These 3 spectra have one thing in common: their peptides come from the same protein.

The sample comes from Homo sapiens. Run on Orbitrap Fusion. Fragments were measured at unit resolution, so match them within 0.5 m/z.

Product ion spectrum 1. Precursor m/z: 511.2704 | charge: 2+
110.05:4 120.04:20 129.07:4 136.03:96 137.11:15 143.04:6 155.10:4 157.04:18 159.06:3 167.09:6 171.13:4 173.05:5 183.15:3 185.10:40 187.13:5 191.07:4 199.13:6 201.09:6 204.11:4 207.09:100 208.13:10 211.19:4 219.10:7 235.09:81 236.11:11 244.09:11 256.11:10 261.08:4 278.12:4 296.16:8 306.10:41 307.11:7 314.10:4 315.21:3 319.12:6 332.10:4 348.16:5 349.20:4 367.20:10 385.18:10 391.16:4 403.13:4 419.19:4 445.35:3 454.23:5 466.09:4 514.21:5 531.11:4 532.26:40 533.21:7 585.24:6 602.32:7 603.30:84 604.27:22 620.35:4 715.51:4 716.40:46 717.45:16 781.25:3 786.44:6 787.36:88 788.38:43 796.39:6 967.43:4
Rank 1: AYALAFAER(+10.01)
Conf.: 99%
Also possible: -
Peak labels:
110.05 4 none
120.04 20 imm. F
129.07 4 none
136.03 96 imm. Y
137.11 15 none
143.04 6 none
155.10 4 none
157.04 18 none
159.06 3 none
167.09 6 y1-H2O
171.13 4 none
173.05 5 none
183.15 3 none
185.10 40 y1
187.13 5 none
191.07 4 none
199.13 6 none
201.09 6 none
204.11 4 none
207.09 100 a2
208.13 10 none
211.19 4 none
219.10 7 none
235.09 81 b2
236.11 11 none
244.09 11 none
256.11 10 none
261.08 4 none
278.12 4 a3
296.16 8 y2-H2O
306.10 41 b3
307.11 7 none
314.10 4 y2
315.21 3 none
319.12 6 none
332.10 4 none
348.16 5 none
349.20 4 none
367.20 10 y3-H2O
385.18 10 y3
391.16 4 none
403.13 4 none
419.19 4 b4
445.35 3 none
454.23 5 none
466.09 4 none
514.21 5 y4-H2O
531.11 4 none
532.26 40 y4
533.21 7 y4 M+1
585.24 6 y5-H2O
602.32 7 none
603.30 84 y5
604.27 22 y5 M+1
620.35 4 none
715.51 4 none
716.40 46 y6
717.45 16 y6 M+1
781.25 3 none
786.44 6 none
787.36 88 y7
788.38 43 y7 M+1
796.39 6 none
967.43 4 none

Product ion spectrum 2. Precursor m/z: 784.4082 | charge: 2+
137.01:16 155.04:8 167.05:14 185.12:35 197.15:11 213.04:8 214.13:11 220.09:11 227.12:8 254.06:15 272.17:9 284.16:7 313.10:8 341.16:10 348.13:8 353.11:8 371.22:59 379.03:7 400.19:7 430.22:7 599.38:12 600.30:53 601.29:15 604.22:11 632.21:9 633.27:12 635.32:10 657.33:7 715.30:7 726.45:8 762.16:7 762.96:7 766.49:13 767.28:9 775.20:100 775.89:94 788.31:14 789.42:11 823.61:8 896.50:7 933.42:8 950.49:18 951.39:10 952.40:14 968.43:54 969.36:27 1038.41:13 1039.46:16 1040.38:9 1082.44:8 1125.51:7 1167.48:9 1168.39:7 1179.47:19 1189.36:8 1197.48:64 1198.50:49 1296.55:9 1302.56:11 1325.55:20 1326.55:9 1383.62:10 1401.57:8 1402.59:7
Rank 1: R(+10.01)VLQQFADNDVSR(+10.01)
Conf.: 99%
Also possible: -
Peak labels:
137.01 16 none
155.04 8 none
167.05 14 y1-H2O
185.12 35 y1
197.15 11 none
213.04 8 none
214.13 11 none
220.09 11 none
227.12 8 none
254.06 15 y2-H2O
272.17 9 y2
284.16 7 none
313.10 8 none
341.16 10 none
348.13 8 none
353.11 8 none
371.22 59 y3
379.03 7 none
400.19 7 none
430.22 7 none
599.38 12 b10^2
600.30 53 y5
601.29 15 y5 M+1
604.22 11 none
632.21 9 none
633.27 12 none
635.32 10 b5
657.33 7 none
715.30 7 y6
726.45 8 none
762.16 7 none
762.96 7 none
766.49 13 none
767.28 9 none
775.20 100 precursor-H2O^2
775.89 94 none
788.31 14 none
789.42 11 none
823.61 8 none
896.50 7 none
933.42 8 y8
950.49 18 b8-H2O
951.39 10 b8-H2O M+1
952.40 14 none
968.43 54 b8
969.36 27 b8 M+1
1038.41 13 none
1039.46 16 none
1040.38 9 none
1082.44 8 b9
1125.51 7 none
1167.48 9 none
1168.39 7 none
1179.47 19 none
1189.36 8 none
1197.48 64 b10
1198.50 49 b10 M+1
1296.55 9 b11
1302.56 11 y11
1325.55 20 none
1326.55 9 none
1383.62 10 b12
1401.57 8 y12
1402.59 7 y12 M+1

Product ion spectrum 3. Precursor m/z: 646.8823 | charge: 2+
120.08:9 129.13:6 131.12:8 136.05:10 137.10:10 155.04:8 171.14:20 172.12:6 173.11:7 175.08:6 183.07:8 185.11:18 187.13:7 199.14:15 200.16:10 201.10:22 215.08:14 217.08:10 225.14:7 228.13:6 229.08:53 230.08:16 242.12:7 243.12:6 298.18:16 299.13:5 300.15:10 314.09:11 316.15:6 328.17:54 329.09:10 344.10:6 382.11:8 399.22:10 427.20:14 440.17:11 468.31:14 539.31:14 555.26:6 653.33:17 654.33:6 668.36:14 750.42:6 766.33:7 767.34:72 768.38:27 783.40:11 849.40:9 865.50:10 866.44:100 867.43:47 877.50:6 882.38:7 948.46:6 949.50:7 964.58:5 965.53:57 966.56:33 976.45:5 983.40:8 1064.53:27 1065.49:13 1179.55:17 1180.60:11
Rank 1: IDVVVNNAGILR(+10.01)
Conf.: 99%
Also possible: -
Peak labels:
120.08 9 none
129.13 6 none
131.12 8 none
136.05 10 none
137.10 10 none
155.04 8 none
171.14 20 none
172.12 6 none
173.11 7 none
175.08 6 none
183.07 8 none
185.11 18 y1
187.13 7 none
199.14 15 none
200.16 10 none
201.10 22 a2
215.08 14 none
217.08 10 none
225.14 7 none
228.13 6 none
229.08 53 b2
230.08 16 none
242.12 7 none
243.12 6 none
298.18 16 y2
299.13 5 none
300.15 10 a3
314.09 11 none
316.15 6 none
328.17 54 b3
329.09 10 none
344.10 6 none
382.11 8 none
399.22 10 a4
427.20 14 b4
440.17 11 none
468.31 14 y4
539.31 14 y5
555.26 6 none
653.33 17 y6
654.33 6 y6 M+1
668.36 14 none
750.42 6 y7-NH3
766.33 7 none
767.34 72 y7
768.38 27 y7 M+1
783.40 11 none
849.40 9 y8-NH3
865.50 10 none
866.44 100 y8
867.43 47 y8 M+1
877.50 6 none
882.38 7 b9
948.46 6 y9-NH3
949.50 7 none
964.58 5 none
965.53 57 y9
966.56 33 y9 M+1
976.45 5 none
983.40 8 none
1064.53 27 y10
1065.49 13 y10 M+1
1179.55 17 y11
1180.60 11 y11 M+1

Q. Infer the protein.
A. Peroxisomal multifunctional enzyme type 2 (HSD17B4, P51659).

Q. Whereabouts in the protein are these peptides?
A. AYALAFAER (24-32), IDVVVNNAGILR (93-104), RVLQQFADNDVSR (543-555).

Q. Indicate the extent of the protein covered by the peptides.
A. They cover 34 of 736 residues (5%).